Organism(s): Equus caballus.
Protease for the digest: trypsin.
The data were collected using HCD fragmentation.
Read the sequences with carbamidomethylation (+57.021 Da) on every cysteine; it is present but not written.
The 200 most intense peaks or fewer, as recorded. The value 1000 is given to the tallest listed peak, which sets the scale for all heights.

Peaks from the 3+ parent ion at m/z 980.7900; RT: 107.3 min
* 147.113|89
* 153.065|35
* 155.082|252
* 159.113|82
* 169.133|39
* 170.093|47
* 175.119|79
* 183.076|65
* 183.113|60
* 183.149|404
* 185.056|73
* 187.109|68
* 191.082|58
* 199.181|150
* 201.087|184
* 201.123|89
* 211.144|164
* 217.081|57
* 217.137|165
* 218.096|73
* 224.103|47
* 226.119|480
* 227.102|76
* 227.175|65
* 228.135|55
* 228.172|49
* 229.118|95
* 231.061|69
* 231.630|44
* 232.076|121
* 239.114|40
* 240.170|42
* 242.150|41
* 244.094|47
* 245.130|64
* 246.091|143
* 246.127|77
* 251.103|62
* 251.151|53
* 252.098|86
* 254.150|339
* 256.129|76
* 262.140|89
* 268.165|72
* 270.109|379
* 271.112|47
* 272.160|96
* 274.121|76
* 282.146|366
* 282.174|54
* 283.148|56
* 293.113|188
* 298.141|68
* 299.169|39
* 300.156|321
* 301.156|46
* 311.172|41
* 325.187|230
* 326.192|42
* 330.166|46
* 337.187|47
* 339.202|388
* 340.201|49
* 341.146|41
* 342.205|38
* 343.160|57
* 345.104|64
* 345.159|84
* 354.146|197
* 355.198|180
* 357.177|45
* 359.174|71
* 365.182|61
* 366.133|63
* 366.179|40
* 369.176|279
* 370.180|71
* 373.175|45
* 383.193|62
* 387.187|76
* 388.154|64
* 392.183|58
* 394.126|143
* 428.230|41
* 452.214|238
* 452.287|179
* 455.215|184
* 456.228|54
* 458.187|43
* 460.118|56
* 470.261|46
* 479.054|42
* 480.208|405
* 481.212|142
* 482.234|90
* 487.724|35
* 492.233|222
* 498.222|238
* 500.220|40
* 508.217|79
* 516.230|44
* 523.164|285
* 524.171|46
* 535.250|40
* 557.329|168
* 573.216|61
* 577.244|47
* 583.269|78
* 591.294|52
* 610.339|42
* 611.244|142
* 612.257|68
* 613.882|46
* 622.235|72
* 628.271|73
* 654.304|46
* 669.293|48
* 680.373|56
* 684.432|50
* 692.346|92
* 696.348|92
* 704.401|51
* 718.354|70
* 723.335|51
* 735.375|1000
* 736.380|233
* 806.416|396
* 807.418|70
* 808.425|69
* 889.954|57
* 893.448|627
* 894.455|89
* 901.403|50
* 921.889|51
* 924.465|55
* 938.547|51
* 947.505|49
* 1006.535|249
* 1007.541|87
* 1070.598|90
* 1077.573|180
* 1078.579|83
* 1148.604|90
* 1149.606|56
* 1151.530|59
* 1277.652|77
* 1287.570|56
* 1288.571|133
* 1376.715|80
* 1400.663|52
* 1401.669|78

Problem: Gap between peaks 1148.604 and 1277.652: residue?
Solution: The peaks are 129.048 apart, matching glutamate (E) with residue mass 129.043.

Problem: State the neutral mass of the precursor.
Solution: M = (m/z − 1.00728) × 3 = 2939.348 Da.

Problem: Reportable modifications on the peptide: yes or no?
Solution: No.

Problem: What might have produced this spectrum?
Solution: DDYEVSCPELDQLVEAALSAPGVYGSR
Assignment confidence: very high

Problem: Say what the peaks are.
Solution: y1 at 175.119 | y4 at 482.234 | y7 at 735.375 | y8 at 806.416 | y9 at 893.448 | y10 at 1006.535 | y11 at 1077.573 | y12 at 1148.604 | y13 at 1277.652 | y14 at 1376.715 | b2 at 231.061 | b3 at 394.126 | b4 at 523.164 | b5 at 622.235 | y5-18^2 at 282.146 | y7-17 at 718.354 | a3 at 366.133 | int APG at 226.119 | int PGV at 254.150 | int SAP at 256.129 | int ALS at 272.160 | int VEA at 300.156 | int APGV at 325.187 | int LVE at 342.205 | int LDQ at 357.177 | int YEV at 392.183 | int PELD at 455.215 | int LDQL at 470.261 | int CPEL at 500.220 | int PELDQ at 583.269 | int VEA M+1 at 301.156 | int APGV M+1 at 326.192 | b4 M+1 at 524.171 | y7 M+1 at 736.380 | y8 M+1 at 807.418 | y8 M+2 at 808.425 | y9 M+1 at 894.455 | y10 M+1 at 1007.541 | y11 M+1 at 1078.579 | y12 M+1 at 1149.606

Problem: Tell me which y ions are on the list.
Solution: y1, y4, y7, y8, y9, y10, y11, y12, y13 and y14.

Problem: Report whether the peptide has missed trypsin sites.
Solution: None were missed.

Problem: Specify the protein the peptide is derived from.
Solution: Galactokinase 1 (GALK1, F7DHW2), residues 379 to 405.